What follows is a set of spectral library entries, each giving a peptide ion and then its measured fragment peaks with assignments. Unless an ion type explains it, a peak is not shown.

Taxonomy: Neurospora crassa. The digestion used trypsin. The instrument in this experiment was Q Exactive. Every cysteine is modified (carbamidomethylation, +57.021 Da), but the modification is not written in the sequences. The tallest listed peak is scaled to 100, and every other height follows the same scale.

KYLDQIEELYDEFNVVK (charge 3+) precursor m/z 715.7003
101.072 9 imm(Q)
102.056 31 imm(E)
120.081 90 imm(F)
129.103 51 y1-H2O
130.087 18 y1-NH3
136.076 100 imm(Y)
147.113 29 y1
186.124 16 int NV-CO
214.119 16 int NV
215.140 11 int IE-CO
241.082 9 int EE-H2O
243.133 9 int IE
245.076 13 int DE
246.181 16 y2
259.091 9 int EE
262.119 14 int FN
279.099 10 int YD
357.178 10 int LDQ
459.293 9 y4
506.191 10 int DEFN
606.359 12 y5
648.337 15 b5
735.411 11 y6
761.425 13 b6
850.431 26 y7
890.463 11 b7
1013.498 16 y8
1019.504 21 b8
Match confidence: confident, 99%

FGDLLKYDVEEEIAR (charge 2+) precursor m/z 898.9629
120.081 43 imm(F)
136.076 12 imm(Y)
175.119 27 y1
205.098 8 b2
242.187 11 int LK
286.140 16 int GDL
320.125 100 b3
359.239 9 y3
405.214 31 a4
433.208 22 b4
488.284 9 y4
617.326 13 y5
626.310 8 y10++
746.372 11 y6
845.436 27 y7
960.465 34 y8
1034.523 9 b9-NH3
1123.528 69 y9
1251.622 35 y10
1364.701 11 y11
Match confidence: probable, 90%

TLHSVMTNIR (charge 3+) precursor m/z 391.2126
104.054 28 imm(M)
110.072 100 imm(H)
158.092 12 y1-NH3
175.119 67 y1
187.145 24 a2
207.087 11 int HS-H2O
216.099 12 int TN
223.155 10 int LH-CO
225.099 16 int HS
251.151 19 int LH
271.177 10 y2-NH3
288.204 24 y2
338.183 10 int LHS
352.198 16 b3
385.219 10 y3-NH3
402.246 27 y3
421.220 24 b4-H2O
439.228 13 b4
503.296 44 y4
520.289 17 b5-H2O
634.329 8 y5
Match confidence: confident, 99%

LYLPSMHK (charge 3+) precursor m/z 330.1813
104.053 3 imm(M)
110.072 27 imm(H)
129.103 15 y1-H2O
130.087 6 y1-NH3
136.076 100 imm(Y)
147.113 7 y1
167.082 3 int PS-H2O
185.092 4 int PS
241.112 3 int MH-CO
249.160 49 a2
266.161 14 y2-H2O
269.106 7 int MH
277.155 8 b2
284.172 17 y2
291.147 4 y5-H2O++
300.152 9 y5++
338.129 5 int SMH-H2O
356.139 6 int SMH
415.213 5 y3
453.192 8 int PSMH
484.236 5 y4-H2O
502.244 12 y4
581.288 5 y5-H2O
599.298 24 y5
Match confidence: confident, 99%

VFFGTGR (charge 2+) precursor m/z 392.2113
112.087 4 imm(R-NH3)
120.081 100 imm(F)
158.092 8 y1-NH3
175.119 17 y1
177.103 3 int FG-CO
205.098 2 int FG
215.114 8 y2-NH3
219.150 45 a2
232.141 7 y2
247.144 6 b2
316.163 4 y3-NH3
333.189 2 y3
373.183 5 y4-NH3
390.210 28 y4
520.251 5 y5-NH3
537.279 65 y5
684.346 16 y6
Match confidence: confident, 99%